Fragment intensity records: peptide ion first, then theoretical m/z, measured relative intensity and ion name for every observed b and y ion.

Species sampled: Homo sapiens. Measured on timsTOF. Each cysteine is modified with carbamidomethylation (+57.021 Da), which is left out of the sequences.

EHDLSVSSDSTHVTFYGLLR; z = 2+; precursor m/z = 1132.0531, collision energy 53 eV
382.136 981 b3
458.309 417 y4
582.252 999 b5
681.320 339 b6
768.352 400 b7
768.440 452 y6
869.488 339 y7
968.556 513 y8
970.411 165 b9
1158.491 217 b11

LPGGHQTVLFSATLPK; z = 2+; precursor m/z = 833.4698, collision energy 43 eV
244.166 999 y2
357.250 752 y3
458.297 550 y4
462.246 358 b5
529.334 339 y5
590.305 321 b6
616.366 623 y6
691.352 330 b7
763.435 82 y7
790.421 412 b8
876.519 202 y8
903.505 321 b9
975.587 403 y9
1050.573 467 b10
1076.635 495 y10
1422.774 935 b14

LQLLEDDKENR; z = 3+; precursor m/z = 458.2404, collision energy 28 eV
242.150 216 b2
273.653 232 y4++
289.162 537 y2
331.167 169 y5++
355.234 149 b3
388.680 350 y6++
418.204 652 y3
453.202 688 y7++
509.744 593 y8++
546.299 622 y4
566.286 728 y9++
630.315 273 y10++
661.326 492 y5
712.388 280 b6
776.353 999 y6
827.415 133 b7
905.396 963 y7
1018.480 253 y8
1131.564 45 y9

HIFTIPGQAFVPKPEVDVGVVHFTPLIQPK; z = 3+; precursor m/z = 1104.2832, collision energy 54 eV
398.219 999 b3
499.266 491 b4
612.350 385 b5
796.493 352 y7
1350.250 434 y25++

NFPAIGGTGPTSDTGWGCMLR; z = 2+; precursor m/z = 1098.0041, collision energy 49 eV
262.119 999 b2
359.171 657 b3
430.208 657 b4
543.293 552 b5
600.314 776 b6
636.296 434 y5
657.336 907 b7
758.383 736 b8
815.405 618 b9
879.396 552 y7
980.444 342 y8
1182.503 131 y10
1380.604 749 y12
1437.625 697 y13
1595.694 342 y15

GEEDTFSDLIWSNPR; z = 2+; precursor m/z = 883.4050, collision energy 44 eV
316.114 554 b3
386.215 489 y3
431.141 771 b4
473.247 999 y4
532.189 337 b5
659.326 815 y5
772.410 630 y6
885.494 977 y7
994.400 358 b9
1000.521 478 y8
1087.553 706 y9
1234.621 793 y10

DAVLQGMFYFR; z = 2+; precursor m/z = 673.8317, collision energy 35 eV
286.140 318 b3
322.187 392 y2
399.224 216 b4
485.251 999 y3
584.304 375 b6
632.319 216 y4
763.360 193 y5
820.381 420 y6
948.440 443 y7
1061.524 414 y8

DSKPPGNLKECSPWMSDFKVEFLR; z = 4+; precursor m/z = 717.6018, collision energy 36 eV
288.203 826 y2
331.161 466 b3
435.271 548 y3
469.777 721 y7++
525.267 293 b5
564.314 481 y4
613.795 946 b11++
636.326 969 y10++
663.382 436 y5
696.331 83 b7
729.366 390 y11++
777.892 586 y12++
791.477 360 y6
798.877 623 b14++
809.415 270 b8
938.546 398 y7
965.427 150 b17++
1053.573 406 y8
1066.553 691 b10
1140.605 999 y9

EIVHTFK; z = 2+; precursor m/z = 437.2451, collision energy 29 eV
395.229 786 y3
532.288 999 y4
580.309 912 b5
631.356 718 y5
727.377 659 b6
744.440 485 y6

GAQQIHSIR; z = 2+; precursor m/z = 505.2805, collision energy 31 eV
175.119 148 y1
257.124 224 b3
288.203 140 y2
375.235 819 y3
385.183 291 b4
498.267 72 b5
512.294 999 y4
625.378 449 y5
635.326 144 b6
722.358 129 b7
753.437 390 y6
881.495 142 y7

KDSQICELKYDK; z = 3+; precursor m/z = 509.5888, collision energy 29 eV
425.203 391 y3
459.220 657 b4
553.298 370 y4
572.304 426 b5
642.319 999 y10++
666.382 475 y5
699.832 349 y11++
795.425 133 y6
955.455 629 y7
974.461 363 b8

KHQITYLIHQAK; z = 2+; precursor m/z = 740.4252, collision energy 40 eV
346.208 519 y3
394.220 833 b3
483.267 862 y4
507.304 509 b4
596.352 999 y5
608.352 627 b5
709.436 127 y6
872.499 803 y7
884.499 470 b7
973.547 353 y8
997.583 519 b8
1086.631 235 y9
1214.689 842 y10
1333.738 382 b11

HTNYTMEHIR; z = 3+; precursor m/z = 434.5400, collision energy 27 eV
213.135 95 y3++
239.114 53 b2
288.203 241 y2
309.138 478 b5++
343.176 230 y5++
353.157 409 b3
393.700 128 y6++
425.262 942 y3
475.232 75 y7++
507.709 138 b8++
516.220 397 b4
532.253 80 y8++
554.305 981 y4
582.777 68 y9++
617.268 264 b5
685.345 999 y5
748.308 130 b6
786.393 440 y6
877.351 71 b7
949.456 94 y7
1014.410 173 b8